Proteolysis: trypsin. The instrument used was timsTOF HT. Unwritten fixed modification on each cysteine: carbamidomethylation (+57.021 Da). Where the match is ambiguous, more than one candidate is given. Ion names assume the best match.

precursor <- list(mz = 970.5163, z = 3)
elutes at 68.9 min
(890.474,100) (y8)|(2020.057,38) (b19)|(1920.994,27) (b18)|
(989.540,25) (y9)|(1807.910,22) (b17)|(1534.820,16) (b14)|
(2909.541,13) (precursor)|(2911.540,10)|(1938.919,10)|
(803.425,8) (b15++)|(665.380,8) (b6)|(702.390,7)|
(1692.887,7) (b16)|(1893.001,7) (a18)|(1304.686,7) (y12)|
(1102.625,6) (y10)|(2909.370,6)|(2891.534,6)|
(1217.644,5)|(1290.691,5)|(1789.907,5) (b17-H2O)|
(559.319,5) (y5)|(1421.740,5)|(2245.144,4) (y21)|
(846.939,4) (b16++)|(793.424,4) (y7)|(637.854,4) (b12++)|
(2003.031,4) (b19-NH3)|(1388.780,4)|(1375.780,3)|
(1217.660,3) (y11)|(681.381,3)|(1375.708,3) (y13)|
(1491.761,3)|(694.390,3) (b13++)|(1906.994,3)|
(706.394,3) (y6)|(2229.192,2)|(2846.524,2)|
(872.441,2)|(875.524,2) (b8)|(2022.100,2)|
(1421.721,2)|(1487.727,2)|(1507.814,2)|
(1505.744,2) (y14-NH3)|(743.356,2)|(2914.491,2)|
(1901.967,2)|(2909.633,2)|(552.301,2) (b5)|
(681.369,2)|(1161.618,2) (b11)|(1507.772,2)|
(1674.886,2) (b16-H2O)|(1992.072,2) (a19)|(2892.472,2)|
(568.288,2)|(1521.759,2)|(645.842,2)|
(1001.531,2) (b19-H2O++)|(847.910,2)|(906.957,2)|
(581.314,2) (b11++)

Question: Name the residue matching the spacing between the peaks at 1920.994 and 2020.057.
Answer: gap=99.063; residue=valine (V); residue mass=99.068

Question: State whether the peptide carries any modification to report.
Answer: Yes, record oxidation on M14.

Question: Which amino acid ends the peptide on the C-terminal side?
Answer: Lysine, symbol K.

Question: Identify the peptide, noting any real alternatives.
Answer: VMHIALPIGNDLLM(+15.99)ASDIVPSFGQNLK, 98%

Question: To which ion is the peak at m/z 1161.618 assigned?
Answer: The peak at m/z 1161.618 comes from b11, that is, the first 11 residues (VMHIALPIGND), charge 1+.

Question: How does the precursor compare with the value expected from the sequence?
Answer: Compared with the calculated m/z (970.5136), the error amounts to +2.7 ppm.

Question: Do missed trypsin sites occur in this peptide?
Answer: Missed cleavages: none.